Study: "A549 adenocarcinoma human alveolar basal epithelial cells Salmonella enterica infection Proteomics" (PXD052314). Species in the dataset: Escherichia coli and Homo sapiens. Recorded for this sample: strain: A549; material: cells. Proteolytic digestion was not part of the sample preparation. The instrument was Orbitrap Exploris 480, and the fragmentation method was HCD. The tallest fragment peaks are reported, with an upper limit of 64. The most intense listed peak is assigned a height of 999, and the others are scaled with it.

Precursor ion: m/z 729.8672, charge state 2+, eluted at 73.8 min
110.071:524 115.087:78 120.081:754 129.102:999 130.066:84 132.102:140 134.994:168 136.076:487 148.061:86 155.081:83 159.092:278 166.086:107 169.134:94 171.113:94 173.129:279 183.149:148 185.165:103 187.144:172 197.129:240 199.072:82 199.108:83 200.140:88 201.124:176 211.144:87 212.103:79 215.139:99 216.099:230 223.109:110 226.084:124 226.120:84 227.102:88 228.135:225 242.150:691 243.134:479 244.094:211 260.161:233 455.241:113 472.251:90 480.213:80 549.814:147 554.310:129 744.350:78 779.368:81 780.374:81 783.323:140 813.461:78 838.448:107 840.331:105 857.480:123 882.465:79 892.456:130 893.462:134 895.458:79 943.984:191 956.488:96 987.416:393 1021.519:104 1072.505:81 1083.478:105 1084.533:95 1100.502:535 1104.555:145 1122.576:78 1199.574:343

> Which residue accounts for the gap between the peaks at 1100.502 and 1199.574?
Gap 99.072: valine (V), residue mass 99.068.

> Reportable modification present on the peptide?
Modifications to report: none.

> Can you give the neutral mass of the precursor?
The value is 1457.720 Da, the product of (m/z − 1.00728) and 2.

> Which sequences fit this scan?
1) NEDSTVHGFLVQL (confidence 0.99)

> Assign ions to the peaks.
110.07 immonium H
120.08 immonium F
132.10 y1
216.10 a2
226.08 b2-H2O
242.15 y2-H2O
243.13 y2-NH3
244.09 b2
260.16 y2
455.24 internal HGFL
783.32 b7
813.46 y7
987.42 b9
1072.51 a10
1083.48 b10-NH3
1100.50 b10
1199.57 b11